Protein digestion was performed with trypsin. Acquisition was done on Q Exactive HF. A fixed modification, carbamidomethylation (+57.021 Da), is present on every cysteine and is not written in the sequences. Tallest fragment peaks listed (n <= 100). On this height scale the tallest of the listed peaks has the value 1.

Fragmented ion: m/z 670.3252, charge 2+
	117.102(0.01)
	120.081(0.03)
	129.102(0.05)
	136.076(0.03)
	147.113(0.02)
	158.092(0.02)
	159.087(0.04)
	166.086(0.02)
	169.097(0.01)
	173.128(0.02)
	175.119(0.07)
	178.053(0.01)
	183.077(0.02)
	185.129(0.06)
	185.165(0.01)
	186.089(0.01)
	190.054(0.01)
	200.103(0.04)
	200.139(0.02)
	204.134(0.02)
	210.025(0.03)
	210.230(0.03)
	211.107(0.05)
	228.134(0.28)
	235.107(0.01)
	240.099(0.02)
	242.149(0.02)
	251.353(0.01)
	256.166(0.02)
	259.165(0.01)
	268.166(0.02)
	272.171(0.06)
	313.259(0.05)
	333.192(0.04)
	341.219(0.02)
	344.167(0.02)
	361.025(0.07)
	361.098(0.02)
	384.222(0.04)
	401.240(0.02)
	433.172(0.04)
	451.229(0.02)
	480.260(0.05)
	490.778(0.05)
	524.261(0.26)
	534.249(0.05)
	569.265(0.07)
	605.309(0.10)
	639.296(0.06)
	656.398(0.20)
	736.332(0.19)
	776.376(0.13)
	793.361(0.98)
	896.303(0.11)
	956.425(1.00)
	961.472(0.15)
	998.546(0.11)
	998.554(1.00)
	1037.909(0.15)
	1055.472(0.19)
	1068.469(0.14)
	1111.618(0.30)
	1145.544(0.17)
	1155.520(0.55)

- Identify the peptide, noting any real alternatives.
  {"ALAQYGPDYWR": "firm, 99%"}

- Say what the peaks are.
  136.076 Y immonium | 158.092 y1-NH3 | 175.119 y1 | 185.129 b2 | 200.103 internal AQ | 256.166 b3 | 344.167 y2-NH3 | 384.222 b4 | 433.172 internal YGPD | 524.261 y3 | 569.265 y9-H2O 2+ | 639.296 y4 | 736.332 y5 | 793.361 y6 | 956.425 y7 | 1155.520 y9

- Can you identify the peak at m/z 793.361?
  The peak at m/z 793.361 is y6: the last 6 residues (GPDYWR), charge 1+.

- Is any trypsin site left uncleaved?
  No.

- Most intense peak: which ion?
  What appears at m/z 956.425 is y7, namely the last 7 residues (YGPDYWR), charge 1+.

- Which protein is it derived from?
  threonine synthase (CHLRE_10g451900v5, A8HZZ1), residues 88 to 98.